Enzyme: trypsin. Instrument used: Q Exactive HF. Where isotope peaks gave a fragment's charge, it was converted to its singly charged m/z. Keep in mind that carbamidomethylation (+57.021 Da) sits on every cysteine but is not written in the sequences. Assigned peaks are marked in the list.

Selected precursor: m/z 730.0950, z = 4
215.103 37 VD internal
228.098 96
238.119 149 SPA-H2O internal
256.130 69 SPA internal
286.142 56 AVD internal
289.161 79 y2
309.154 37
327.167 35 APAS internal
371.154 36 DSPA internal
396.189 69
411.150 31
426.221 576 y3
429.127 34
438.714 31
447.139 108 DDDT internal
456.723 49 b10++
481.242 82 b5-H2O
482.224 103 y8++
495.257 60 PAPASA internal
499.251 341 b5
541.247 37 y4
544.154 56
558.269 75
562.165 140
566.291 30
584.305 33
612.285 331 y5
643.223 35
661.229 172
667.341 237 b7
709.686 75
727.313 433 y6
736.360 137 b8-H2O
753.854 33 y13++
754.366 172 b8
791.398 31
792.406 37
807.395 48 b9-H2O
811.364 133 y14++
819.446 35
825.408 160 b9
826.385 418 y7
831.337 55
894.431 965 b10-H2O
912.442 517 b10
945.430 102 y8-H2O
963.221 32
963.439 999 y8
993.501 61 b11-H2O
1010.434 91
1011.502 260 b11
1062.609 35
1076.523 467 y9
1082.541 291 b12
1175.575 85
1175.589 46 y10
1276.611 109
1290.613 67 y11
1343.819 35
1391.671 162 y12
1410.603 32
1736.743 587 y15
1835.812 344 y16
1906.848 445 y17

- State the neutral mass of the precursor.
  (m/z − 1.00728) × 4 = 2916.351 Da.

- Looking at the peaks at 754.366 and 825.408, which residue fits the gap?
  The match is alanine (A): gap 71.042, residue mass 71.037.

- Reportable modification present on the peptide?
  None.

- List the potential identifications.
  1) KDSPAPASASVAVDDDTDVIHVDADHNR	0.99

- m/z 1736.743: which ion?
  m/z 1736.743 is y15: the last 15 residues (DDDTDVIHVDADHNR), charge 1+.

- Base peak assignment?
  For m/z 963.439, the assignment is y8: the last 8 residues (HVDADHNR), charge 1+.

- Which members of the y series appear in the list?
  y2, y3, y4, y5, y6, y7, y8, y9, y10, y11, y12, y13, y14, y15, y16 and y17.

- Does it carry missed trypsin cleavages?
  1 missed: after K1.